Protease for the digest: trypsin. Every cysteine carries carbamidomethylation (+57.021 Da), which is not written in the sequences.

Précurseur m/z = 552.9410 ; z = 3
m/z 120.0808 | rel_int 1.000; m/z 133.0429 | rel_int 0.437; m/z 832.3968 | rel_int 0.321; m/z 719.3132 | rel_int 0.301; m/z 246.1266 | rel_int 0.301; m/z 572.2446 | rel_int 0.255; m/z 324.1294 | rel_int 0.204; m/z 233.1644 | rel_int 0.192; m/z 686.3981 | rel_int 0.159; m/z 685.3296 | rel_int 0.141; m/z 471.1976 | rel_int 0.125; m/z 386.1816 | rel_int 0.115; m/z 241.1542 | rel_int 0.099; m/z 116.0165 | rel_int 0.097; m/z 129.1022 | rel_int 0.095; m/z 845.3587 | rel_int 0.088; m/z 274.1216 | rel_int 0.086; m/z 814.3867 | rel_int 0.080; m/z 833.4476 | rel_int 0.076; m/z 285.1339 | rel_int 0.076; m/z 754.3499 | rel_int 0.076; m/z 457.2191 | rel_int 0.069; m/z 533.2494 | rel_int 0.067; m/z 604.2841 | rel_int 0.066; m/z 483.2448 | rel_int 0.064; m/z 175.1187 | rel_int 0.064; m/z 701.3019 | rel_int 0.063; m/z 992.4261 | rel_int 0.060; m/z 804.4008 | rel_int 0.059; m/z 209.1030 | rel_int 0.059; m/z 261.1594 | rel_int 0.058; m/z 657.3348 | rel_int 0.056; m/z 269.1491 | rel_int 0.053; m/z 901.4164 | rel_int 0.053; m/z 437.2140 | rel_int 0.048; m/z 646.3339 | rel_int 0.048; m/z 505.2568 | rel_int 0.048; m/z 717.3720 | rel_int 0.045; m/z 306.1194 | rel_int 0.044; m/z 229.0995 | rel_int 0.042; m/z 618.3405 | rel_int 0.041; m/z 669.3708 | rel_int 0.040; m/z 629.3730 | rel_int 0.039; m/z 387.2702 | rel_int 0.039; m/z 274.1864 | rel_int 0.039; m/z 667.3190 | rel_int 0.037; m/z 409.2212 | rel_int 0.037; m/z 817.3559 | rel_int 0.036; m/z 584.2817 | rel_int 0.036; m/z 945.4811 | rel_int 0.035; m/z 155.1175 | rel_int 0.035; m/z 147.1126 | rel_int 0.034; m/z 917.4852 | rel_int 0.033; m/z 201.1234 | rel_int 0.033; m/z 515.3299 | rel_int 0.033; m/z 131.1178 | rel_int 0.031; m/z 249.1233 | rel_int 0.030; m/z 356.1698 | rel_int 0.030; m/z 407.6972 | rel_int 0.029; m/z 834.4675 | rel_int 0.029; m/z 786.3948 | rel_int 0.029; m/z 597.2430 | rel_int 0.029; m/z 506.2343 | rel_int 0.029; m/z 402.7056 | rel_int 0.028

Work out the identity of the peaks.
175.1187 → y1
274.1864 → y2
387.2702 → y3
515.3299 → y4
629.3730 → y5
686.3981 → y6
669.3708 → y6-NH3
120.0808 → immonium F

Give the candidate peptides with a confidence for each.
QEFQSGFFGNQIVR (confident)

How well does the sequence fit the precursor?
Taking 552.9425 as the calculated m/z, the error equals -2.7 ppm.